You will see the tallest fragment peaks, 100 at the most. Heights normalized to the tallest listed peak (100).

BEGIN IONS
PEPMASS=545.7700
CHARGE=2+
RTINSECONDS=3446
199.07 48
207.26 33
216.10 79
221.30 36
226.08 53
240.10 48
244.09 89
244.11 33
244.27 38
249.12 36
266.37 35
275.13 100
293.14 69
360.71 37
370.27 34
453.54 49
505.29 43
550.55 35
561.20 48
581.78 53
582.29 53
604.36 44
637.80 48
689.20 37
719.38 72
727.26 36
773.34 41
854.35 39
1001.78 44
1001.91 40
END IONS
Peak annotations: y2-18 275.13 | b2 244.09 | a2 216.10 | y6 719.38 | y2 293.14 | b2-18 226.08 | y5 604.36 | y4 505.29
Possible peptides:
  NEQDVVIHH (prob. 99%)
PTMs: none; Explained intensity: 38%; Bonds covered: 5 of 8; Source protein: DsrF protein (dsrF, Q8KE36); Order not shown by the fragments: N1-E2, V6-I7

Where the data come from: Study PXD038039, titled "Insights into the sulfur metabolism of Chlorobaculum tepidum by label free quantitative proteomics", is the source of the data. Species of origin: Chlorobaculum tepidum TLS. The sample: material: whole cell lysate; time: 20 hours post incubation. Digestion: trypsin. The fragments were produced by HCD.